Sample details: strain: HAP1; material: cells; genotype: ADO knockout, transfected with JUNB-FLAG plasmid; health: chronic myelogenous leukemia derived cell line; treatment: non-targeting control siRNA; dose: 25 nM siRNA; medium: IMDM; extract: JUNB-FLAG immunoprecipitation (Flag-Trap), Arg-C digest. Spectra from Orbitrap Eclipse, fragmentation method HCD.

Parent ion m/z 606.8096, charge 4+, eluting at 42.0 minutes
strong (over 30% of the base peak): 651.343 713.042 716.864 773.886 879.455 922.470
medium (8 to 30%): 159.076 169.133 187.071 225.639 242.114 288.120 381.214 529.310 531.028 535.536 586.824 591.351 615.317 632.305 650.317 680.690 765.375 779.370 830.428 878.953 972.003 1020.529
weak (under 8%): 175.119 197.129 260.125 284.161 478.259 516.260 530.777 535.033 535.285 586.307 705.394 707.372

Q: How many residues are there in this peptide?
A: It has 21 residues.

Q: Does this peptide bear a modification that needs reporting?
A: No reportable modification.

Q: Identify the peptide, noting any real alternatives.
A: DATPPVSPINMEDQERIKVER [0.99]

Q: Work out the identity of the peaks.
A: y18+++ = 713.042; y12++ = 773.886; y15++ = 922.470; y10++ = 651.343; y11++ = 716.864; y14++ 13C = 879.455; y9++ = 586.824; y14++ = 878.953; b2+ = 187.071; a2+ = 159.076; y17++ = 1020.529; y8++ = 529.310; y17+++ = 680.690; internal PPVS = 381.214; b8+ = 765.375; b3+ = 288.120; y16++ = 972.003; b7-H2O+ = 650.317; y13++ = 830.428; internal PV-CO = 169.133; y15+++ = 615.317; internal PPVSPI = 591.351; y18++++ 13C2 = 535.536; y18++++ 13C = 535.285; y1+ = 175.119; internal PV = 197.129; internal PVS = 284.161; y14+++ = 586.307; y18++++ = 535.033; y12+++ = 516.260; a3+ = 260.125